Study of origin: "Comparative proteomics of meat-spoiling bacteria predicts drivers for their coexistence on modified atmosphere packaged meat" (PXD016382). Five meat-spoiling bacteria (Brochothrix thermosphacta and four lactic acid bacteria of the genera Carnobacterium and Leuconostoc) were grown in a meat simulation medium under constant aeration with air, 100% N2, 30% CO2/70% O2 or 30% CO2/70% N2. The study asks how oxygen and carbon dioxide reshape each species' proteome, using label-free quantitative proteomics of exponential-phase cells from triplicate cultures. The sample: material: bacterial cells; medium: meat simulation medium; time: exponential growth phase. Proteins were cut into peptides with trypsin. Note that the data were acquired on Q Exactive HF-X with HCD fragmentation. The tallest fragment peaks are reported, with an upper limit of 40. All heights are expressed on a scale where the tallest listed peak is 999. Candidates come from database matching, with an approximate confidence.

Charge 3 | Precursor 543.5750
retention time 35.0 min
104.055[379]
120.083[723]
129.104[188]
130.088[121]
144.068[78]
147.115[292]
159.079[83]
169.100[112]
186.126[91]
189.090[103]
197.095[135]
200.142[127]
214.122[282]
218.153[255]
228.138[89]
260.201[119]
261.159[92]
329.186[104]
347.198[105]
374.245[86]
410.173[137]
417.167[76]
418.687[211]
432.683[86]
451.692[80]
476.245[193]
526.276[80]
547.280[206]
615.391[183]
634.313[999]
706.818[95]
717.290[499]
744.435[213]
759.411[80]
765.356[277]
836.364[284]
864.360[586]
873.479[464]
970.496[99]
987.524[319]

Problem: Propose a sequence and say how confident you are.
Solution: DTDRDNFMSAEEAK
Match probability: 99%

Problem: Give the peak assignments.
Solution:
Imm-M: 104.055
Imm-F: 120.083
y1-H2O+: 129.104
y1-NH3+: 130.088
y1+: 147.115
int. SA: 159.079
a2+: 189.090
y2-H2O+: 200.142
y2+: 218.153
y3-H2O+: 329.186
y3+: 347.198
int. SAEE: 417.167
b7++: 432.683
y4+: 476.245
y5+: 547.280
y6+: 634.313
y12++: 706.818
b6+: 717.290
y7+: 765.356
a7+: 836.364
b7+: 864.360

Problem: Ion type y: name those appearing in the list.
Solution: y1, y2, y3, y4, y5, y6, y7 and y12.

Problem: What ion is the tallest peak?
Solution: Ion: y6+. m/z: 634.313. Corresponds to the last 6 residues (SAEEAK), charge 1+.

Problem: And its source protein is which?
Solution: ATP-dependent Clp protease proteolytic subunit (clpP, A0A2R7ZYR3, Carnobacterium divergens), residues 168 to 181.